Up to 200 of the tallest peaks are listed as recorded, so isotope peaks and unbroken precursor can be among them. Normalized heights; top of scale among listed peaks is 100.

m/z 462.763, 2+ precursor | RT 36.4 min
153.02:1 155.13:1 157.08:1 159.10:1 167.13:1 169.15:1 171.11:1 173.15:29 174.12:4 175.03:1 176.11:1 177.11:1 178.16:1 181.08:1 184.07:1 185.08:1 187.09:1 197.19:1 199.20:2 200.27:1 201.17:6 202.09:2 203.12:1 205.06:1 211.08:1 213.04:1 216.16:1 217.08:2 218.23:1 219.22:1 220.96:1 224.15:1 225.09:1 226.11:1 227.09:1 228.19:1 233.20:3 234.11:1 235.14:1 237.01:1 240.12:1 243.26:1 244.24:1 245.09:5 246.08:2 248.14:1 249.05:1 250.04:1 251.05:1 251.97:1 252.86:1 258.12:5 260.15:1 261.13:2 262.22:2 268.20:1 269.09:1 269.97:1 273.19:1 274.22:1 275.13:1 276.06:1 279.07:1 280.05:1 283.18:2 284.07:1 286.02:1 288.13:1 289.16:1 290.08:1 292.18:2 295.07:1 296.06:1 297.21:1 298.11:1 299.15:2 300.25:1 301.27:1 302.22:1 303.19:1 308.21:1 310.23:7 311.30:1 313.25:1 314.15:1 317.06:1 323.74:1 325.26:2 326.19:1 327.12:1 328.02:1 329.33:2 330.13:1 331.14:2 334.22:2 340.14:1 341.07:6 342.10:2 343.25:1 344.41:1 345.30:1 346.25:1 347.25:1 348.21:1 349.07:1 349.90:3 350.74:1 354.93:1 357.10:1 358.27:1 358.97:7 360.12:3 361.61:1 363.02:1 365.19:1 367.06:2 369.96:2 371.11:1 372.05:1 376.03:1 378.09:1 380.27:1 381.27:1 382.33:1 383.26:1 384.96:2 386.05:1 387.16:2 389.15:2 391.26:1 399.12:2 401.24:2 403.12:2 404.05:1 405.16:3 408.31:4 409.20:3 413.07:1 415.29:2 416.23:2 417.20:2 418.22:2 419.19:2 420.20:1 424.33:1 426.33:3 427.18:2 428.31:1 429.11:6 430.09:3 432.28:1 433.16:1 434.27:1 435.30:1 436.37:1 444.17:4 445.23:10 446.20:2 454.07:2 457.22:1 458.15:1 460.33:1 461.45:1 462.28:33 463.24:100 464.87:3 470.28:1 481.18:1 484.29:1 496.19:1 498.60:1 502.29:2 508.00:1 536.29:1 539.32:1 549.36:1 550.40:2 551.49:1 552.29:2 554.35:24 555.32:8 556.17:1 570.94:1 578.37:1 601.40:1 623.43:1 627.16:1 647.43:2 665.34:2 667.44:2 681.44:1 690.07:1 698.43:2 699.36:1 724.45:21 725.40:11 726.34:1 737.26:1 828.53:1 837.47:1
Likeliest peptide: SLGLPFYK
Assignment confidence: 90%
Chemical formula: C46H69N9O11
Backbone bonds with an ion: 4 of 7
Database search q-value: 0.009
Residues whose order the peaks leave open: S1-L2, P5-F6, Y7-K8
Fragment assignments:
ion	m/z
a(2)	173.15
b(2)	201.17
b(3)	258.12
y(2)	310.23
y(5)++	334.22
y(4)	554.35
y(4) iso1	555.32
y(5)	667.44
y(6)	724.45
y(6) iso1	725.40

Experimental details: An anaerobic enrichment culture dominated by Acetobacterium wieringae (with a minor Comamonas sp.) was grown on H2/bicarbonate with or without isoprene to find proteins involved in isoprene reduction to methylbutene. Label-free comparative metaproteomics of replicate cultures from both conditions was combined with metagenome-assembled genomes. Sample conditions: organism: enrichment culture (Acetobacterium wieringae and Comamonas sp.); material: cells; medium: H2/bicarbonate minimal medium; treatment: isoprene; time: 10 days. Protease: trypsin. How were the spectra acquired? On Orbitrap Fusion Lumos, using HCD. The fragment scans are low resolution (about ±0.5 m/z).